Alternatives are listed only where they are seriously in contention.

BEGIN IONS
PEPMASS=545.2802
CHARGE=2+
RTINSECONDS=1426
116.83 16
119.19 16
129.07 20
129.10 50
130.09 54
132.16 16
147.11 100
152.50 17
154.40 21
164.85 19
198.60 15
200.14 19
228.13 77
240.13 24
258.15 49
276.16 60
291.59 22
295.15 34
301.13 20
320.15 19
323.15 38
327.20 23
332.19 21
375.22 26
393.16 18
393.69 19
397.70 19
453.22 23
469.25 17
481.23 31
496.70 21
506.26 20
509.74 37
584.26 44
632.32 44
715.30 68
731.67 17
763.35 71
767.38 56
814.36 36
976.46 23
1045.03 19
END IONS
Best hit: LNVMYHNAK
Probability: 99%
Elemental formula: C48H76N14O13S
Calculated mass: 1088.5437 Da
Matched intensity: 39%
Peptide ends: one end was not made by the enzyme
Order taken from the database: N7-A8
Labelled peaks:
| m/z | ion |
|---|---|
| 129.10 | y1-H2O |
| 130.09 | y1-NH3 |
| 147.11 | y1 |
| 200.14 | a2 |
| 228.13 | b2 |
| 323.15 | internal HNA |
| 327.20 | b3 |
| 332.19 | y3 |
| 469.25 | y4 |
| 632.32 | y5 |
| 763.35 | y6 |
| 976.46 | y8 |

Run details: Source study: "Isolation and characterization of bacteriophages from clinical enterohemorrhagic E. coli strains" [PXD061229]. Digestion protease: trypsin. Peptides were fragmented with HCD and the spectra were recorded on Orbitrap Fusion Lumos.